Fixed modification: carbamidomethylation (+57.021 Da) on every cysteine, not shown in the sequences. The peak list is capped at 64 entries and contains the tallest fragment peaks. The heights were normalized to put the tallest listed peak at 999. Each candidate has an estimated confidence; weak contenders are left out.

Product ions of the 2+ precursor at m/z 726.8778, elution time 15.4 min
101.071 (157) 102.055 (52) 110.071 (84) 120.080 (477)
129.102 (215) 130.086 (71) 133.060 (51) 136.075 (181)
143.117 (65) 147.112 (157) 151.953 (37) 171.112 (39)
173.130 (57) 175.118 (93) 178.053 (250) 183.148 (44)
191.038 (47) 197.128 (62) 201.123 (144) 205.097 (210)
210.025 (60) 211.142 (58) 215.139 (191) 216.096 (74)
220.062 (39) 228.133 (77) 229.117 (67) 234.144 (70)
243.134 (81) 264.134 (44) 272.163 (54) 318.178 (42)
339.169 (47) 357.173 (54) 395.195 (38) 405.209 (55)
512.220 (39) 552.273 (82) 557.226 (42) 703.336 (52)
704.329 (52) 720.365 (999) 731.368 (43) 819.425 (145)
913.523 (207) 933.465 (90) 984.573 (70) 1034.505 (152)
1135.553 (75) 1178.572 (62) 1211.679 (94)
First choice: FGLTTNVPAFGSNK, almost certain, 99%
Calculated monoisotopic mass: 1451.7409 Da | Mass error: +0.1 ppm | Cleavages seen: 9 of 13 | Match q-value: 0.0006 | Source protein: Pyridoxal phosphate-dependent decarboxylase family protein (DDB_G0270726, Q55CE1) | Location: 693-706 | Order not shown by the fragments: F1-G2, P8-A9, G11-N13
What each peak is:
  120.080 imm(F)
  129.102 y1-H2O
  130.086 y1-NH3
  143.117 GL-CO internal
  147.112 y1
  171.112 GL internal
  197.128 VP internal
  205.097 b2
  215.139 LT internal
  216.096 TN internal
  318.178 b3
  405.209 y4
  552.273 y5
  703.336 y7-NH3
  720.365 y7
  819.425 y8
  933.465 y9
  1034.505 y10
  1135.553 y11

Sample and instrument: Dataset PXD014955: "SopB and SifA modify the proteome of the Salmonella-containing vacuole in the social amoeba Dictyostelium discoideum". The study covers Dictyostelium discoideum and Salmonella enterica subsp. enterica serovar Typhimurium str. 14028S. Conditions of this sample: fraction: gel slice 4. The proteins had been digested by trypsin. Peptides were fragmented with HCD and the spectra were recorded on Q Exactive.